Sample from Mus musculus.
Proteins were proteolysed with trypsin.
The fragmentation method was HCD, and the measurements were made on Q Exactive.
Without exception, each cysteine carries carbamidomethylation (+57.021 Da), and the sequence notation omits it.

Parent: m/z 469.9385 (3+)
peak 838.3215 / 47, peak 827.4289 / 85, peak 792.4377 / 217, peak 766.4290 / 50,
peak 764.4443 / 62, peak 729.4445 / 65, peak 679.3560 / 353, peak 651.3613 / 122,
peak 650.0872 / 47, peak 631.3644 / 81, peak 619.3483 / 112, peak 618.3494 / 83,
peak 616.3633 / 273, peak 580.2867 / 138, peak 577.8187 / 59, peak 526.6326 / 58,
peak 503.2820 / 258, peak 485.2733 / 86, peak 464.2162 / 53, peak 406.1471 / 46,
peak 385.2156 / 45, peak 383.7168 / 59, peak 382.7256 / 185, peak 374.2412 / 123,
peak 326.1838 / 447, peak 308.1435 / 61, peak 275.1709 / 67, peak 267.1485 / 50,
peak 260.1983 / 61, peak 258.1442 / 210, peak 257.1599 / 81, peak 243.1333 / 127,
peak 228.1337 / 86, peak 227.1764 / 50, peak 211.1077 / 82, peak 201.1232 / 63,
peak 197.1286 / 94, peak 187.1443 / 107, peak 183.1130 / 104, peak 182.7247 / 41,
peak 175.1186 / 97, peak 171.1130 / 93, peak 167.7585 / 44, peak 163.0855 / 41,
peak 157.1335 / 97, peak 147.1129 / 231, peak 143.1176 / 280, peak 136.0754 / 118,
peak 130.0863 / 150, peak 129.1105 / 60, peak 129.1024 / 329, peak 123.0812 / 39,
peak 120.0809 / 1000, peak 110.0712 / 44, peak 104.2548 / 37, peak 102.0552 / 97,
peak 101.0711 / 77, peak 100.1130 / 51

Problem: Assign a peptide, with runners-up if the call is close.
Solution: FFREVLLEVQK
Conf.: secure, 99%

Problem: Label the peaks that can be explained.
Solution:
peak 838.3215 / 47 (none), peak 827.4289 / 85 (none), peak 792.4377 / 217 (b6), peak 766.4290 / 50 (none),
peak 764.4443 / 62 (a6), peak 729.4445 / 65 (y6), peak 679.3560 / 353 (b5), peak 651.3613 / 122 (a5),
peak 650.0872 / 47 (none), peak 631.3644 / 81 (none), peak 619.3483 / 112 (none), peak 618.3494 / 83 (none),
peak 616.3633 / 273 (y5), peak 580.2867 / 138 (b4), peak 577.8187 / 59 (none), peak 526.6326 / 58 (none),
peak 503.2820 / 258 (y4), peak 485.2733 / 86 (y4-H2O), peak 464.2162 / 53 (none), peak 406.1471 / 46 (none),
peak 385.2156 / 45 (REV internal), peak 383.7168 / 59 (none), peak 382.7256 / 185 (none), peak 374.2412 / 123 (y3),
peak 326.1838 / 447 (none), peak 308.1435 / 61 (none), peak 275.1709 / 67 (y2), peak 267.1485 / 50 (a2),
peak 260.1983 / 61 (none), peak 258.1442 / 210 (y2-NH3), peak 257.1599 / 81 (y2-H2O), peak 243.1333 / 127 (LE internal),
peak 228.1337 / 86 (VQ internal), peak 227.1764 / 50 (LL internal), peak 211.1077 / 82 (none), peak 201.1232 / 63 (none),
peak 197.1286 / 94 (none), peak 187.1443 / 107 (none), peak 183.1130 / 104 (none), peak 182.7247 / 41 (none),
peak 175.1186 / 97 (none), peak 171.1130 / 93 (none), peak 167.7585 / 44 (none), peak 163.0855 / 41 (none),
peak 157.1335 / 97 (none), peak 147.1129 / 231 (y1), peak 143.1176 / 280 (none), peak 136.0754 / 118 (none),
peak 130.0863 / 150 (y1-NH3), peak 129.1105 / 60 (none), peak 129.1024 / 329 (y1-H2O), peak 123.0812 / 39 (none),
peak 120.0809 / 1000 (imm F), peak 110.0712 / 44 (none), peak 104.2548 / 37 (none), peak 102.0552 / 97 (imm E),
peak 101.0711 / 77 (imm Q), peak 100.1130 / 51 (none)

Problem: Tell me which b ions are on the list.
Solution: b4, b5 and b6.

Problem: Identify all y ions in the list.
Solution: y1, y2, y3, y4, y5 and y6.

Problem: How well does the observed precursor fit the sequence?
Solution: The calculated value is m/z 469.9380, and the resulting error is +1.1 ppm.